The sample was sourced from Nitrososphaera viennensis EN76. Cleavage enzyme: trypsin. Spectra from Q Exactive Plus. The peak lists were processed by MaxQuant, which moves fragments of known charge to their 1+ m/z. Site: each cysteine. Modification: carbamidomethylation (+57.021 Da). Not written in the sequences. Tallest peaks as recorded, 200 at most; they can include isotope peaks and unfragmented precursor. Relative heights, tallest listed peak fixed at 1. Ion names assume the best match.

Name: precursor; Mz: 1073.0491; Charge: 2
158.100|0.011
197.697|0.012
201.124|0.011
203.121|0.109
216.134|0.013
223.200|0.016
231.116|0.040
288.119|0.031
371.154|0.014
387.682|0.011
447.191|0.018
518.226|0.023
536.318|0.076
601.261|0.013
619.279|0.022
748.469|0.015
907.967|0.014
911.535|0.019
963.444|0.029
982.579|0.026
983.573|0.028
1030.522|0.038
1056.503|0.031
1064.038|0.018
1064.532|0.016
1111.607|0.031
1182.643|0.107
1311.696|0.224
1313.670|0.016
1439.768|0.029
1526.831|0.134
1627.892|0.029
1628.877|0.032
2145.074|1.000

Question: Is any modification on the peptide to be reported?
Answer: No reportable modification.

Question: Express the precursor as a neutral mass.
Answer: 2144.084 Da, the result of (m/z minus 1.00728) times 2.

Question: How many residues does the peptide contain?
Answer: Number of residues: 19.

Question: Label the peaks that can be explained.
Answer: VT internal at 201.124, a2 at 203.121, SK internal at 216.134, b2 at 231.116, TDA internal at 288.119, b4 at 447.191, b5 at 518.226, y4 at 536.318, b6-H2O at 601.261, b6 at 619.279, y6 at 748.469, y7 at 911.535, b9 at 963.444, y8 at 982.579, prec-H2O^2 at 1064.038, prec-H2O^2 iso1 at 1064.532, y9 at 1111.607, y10 at 1182.643, y11 at 1311.696, y12 at 1439.768, y13 at 1526.831, prec at 2145.074

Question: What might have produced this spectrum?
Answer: MVTDATSKEAEAYLVTFLR
Confidence in the match: high, 99%

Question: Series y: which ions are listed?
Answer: y4, y6, y7, y8, y9, y10, y11, y12 and y13.

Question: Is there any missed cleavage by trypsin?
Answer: missed=1; after K8.

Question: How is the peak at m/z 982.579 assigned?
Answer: It is y8 at m/z 982.579: the last 8 residues (AYLVTFLR), charge 1+.

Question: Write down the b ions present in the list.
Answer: b2, b4, b5, b6 and b9.